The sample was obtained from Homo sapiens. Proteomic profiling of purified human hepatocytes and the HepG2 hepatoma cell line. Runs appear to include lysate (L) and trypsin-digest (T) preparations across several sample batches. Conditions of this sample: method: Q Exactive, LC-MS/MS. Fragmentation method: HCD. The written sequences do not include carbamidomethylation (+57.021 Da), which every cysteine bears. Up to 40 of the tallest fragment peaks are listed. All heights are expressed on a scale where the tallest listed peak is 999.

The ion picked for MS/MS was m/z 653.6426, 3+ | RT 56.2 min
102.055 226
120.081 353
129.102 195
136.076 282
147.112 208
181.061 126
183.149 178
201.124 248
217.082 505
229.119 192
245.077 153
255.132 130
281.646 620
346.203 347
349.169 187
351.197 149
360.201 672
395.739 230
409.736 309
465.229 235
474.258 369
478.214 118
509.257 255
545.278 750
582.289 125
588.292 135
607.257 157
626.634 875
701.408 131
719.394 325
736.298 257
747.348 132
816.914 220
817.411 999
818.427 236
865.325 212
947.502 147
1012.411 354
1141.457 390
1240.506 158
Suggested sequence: NRHTPLVEFEEEESDK
How sure: very high
Calculated mass: 1957.9017 Da | Precursor mass error: +2.2 ppm | Explained intensity: 51% | Protein: Methylcrotonoyl-CoA carboxylase subunit alpha, mitochondrial (MCCC1, Q96RQ3) | Location: 706-721 | Protein's organism: Homo sapiens | Measured neutral mass: 1957.906 Da | Stretches of unproven order: N1-T4, P5-L6, F9-E10, S14-D15
Interpreted peaks:
y1 +K 147.112
y3 +SD 349.169
y4 +E 478.214
y5 +E 607.257
y6 +E 736.298
y8 +FE 1012.411
y9 +E 1141.457
y10 +V 1240.506
b4 509.257
b4²⁺ 255.132
b6 +PL 719.394
b6²⁺ 360.201
b7²⁺ +V 409.736
b8 +E 947.502
b8²⁺ 474.258
y1-H2O 129.102
b5-H2O 588.292
b6-H2O²⁺ 351.197
int. VE-CO 201.124
int. ES 217.082
int. VE 229.119
Imm-E 102.055
Imm-F 120.081